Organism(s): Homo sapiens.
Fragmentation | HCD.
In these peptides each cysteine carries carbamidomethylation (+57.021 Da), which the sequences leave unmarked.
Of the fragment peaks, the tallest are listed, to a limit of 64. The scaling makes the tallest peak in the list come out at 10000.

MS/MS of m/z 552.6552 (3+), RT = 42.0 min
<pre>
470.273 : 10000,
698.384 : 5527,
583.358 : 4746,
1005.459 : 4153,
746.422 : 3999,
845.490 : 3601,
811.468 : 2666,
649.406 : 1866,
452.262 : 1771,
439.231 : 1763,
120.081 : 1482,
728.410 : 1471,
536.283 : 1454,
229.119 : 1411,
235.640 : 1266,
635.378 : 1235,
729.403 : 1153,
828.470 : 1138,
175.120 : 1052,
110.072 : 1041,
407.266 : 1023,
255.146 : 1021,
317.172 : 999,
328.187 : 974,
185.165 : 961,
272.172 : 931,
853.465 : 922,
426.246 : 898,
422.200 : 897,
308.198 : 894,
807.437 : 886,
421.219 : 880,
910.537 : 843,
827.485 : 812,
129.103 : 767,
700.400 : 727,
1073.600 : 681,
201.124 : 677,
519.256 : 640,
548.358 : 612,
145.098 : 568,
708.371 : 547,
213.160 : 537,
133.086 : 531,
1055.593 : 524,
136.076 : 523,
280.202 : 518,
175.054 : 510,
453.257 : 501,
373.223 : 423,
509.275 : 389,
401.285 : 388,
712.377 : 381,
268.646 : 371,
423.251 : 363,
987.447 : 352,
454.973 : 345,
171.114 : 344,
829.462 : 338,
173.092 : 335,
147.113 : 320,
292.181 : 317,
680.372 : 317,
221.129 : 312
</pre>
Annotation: 175.12 -> y1, 185.17 -> int. IV-CO, 201.12 -> int. ID-CO, 213.16 -> int. IV, 229.12 -> int. ID, 235.64 -> y4²⁺, 255.15 -> y2-NH3, 272.17 -> y2, 292.18 -> y5²⁺, 308.20 -> int. PPI, 328.19 -> int. VID, 373.22 -> y3, 407.27 -> int. PPIV, 421.22 -> b4-H2O, 422.20 -> b4-NH3, 439.23 -> b4, 452.26 -> y4-H2O, 470.27 -> y4, 519.26 -> b5-NH3, 536.28 -> b5, 583.36 -> y5, 635.38 -> int. PPIVID, 680.37 -> y6-H2O, 698.38 -> y6, 728.41 -> b7-H2O, 746.42 -> b7, 811.47 -> y7, 827.49 -> b8-H2O, 828.47 -> b8-NH3, 845.49 -> b8, 910.54 -> y8, 1055.59 -> b10-H2O, 1073.60 -> b10
Peptide matches:
  QPVNPPIVIDLPTPR (99%)
Modified residues: none
Chemical formula: C76H126N20O21
Monoisotopic mass: 1654.9406 Da
Explained intensity: 71%
Bond coverage: 10 of 14
Species: Homo sapiens
Measured neutral mass: 1654.944 Da